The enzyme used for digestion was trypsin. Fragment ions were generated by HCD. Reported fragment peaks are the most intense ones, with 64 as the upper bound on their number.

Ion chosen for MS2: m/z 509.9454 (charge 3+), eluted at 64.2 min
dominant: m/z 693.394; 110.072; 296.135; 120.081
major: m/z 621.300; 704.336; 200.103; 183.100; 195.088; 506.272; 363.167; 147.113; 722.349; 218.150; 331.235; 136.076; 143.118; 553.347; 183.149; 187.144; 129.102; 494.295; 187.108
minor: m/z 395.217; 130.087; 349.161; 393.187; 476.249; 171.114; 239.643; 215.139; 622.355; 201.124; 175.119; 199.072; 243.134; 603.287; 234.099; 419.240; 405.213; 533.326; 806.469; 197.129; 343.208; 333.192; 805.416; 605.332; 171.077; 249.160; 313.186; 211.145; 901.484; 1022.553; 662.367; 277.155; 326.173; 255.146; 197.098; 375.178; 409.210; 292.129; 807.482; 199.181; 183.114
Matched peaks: 693.394: y6+; 110.072: immonium H; 296.135: b3+; 621.300: b6+; 704.336: b7-H2O+; 200.103: internal AQ; 195.088: b2+; 506.272: b5+; 363.167: internal AQY; 147.113: y1+; 722.349: b7+; 218.150: y2+; 331.235: y3+; 136.076: immonium Y; 183.149: internal PI-CO; 187.144: internal TL-CO; 129.102: y1-H2O+; 494.295: y4+; 130.087: y1-NH3+; 393.187: b4+; 476.249: internal LAQY; 215.139: internal TL; 622.355: y5+; 201.124: y2-NH3+; 603.287: b6-H2O+; 405.213: internal QYL; 197.129: internal TL-H2O; 605.332: y5-NH3+; 249.160: internal YL-CO; 313.186: internal LAQ; 211.145: internal PI; 1022.553: y9+; 277.155: internal YL; 326.173: internal PID; 197.098: b4++; 375.178: b4-H2O+; 409.210: b8-H2O++; 292.129: internal QY
Likeliest peptide: HGTPIDTLAQYLAK 99%
PTMs: none
Monoisotopic mass: 1526.8093 Da
Explained intensity: 69%
Precursor neutral mass: 1526.814 Da
Stretches of unproven order: H1-G2